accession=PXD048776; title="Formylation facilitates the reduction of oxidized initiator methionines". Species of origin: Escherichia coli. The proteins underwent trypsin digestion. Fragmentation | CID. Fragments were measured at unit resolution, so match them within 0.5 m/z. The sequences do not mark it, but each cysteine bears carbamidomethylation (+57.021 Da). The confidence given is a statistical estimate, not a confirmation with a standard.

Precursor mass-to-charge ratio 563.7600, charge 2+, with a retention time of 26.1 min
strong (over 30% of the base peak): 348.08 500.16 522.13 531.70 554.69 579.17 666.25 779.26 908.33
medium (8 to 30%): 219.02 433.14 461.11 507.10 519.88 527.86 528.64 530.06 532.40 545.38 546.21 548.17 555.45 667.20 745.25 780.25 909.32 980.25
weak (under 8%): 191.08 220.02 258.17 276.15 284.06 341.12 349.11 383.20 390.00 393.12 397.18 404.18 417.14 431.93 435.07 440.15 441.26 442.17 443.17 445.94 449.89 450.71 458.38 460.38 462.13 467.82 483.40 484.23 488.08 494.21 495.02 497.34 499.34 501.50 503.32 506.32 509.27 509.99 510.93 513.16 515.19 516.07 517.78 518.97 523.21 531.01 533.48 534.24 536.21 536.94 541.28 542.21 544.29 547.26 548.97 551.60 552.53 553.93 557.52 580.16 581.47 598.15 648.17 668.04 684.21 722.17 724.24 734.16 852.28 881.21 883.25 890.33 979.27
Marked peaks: a2 (191.08), b2 (219.02), b3 (348.08), y3 (393.12), a4 (433.14), b4-H2O (443.17), b4 (461.11), b4 iso1 (462.13), y4 (522.13), y4 iso1 (523.21), b5-H2O (530.06), b5-H2O iso1 (531.01), b5 (548.17), b5 iso1 (548.97), prec-H2O++ (554.69), y5 (579.17), y5 iso1 (580.16), y6-H2O (648.17), y6 (666.25), y6 iso1 (667.20), b7 (734.16), y7 (779.26), y7 iso1 (780.25), b8 (881.21), y8-H2O (890.33), y8 (908.33), y8 iso1 (909.32), b9 (980.25)
ID: M[+15.9949]AEISGEM[+15.9949]VK
Certainty: 99%
Close rivals: none in contention
Mods: oxidation on M1 and oxidation on M8
Formula: C45H79N11O18S2
Theoretical neutral mass: 1125.5046 Da
Mass error: +0.8 ppm
Explained intensity: 57%
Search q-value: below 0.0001
From protein: Uncharacterized protein YkgE (ykgE, P77252)
Protein's organism: Escherichia coli
Stretches of unproven order: M1-A2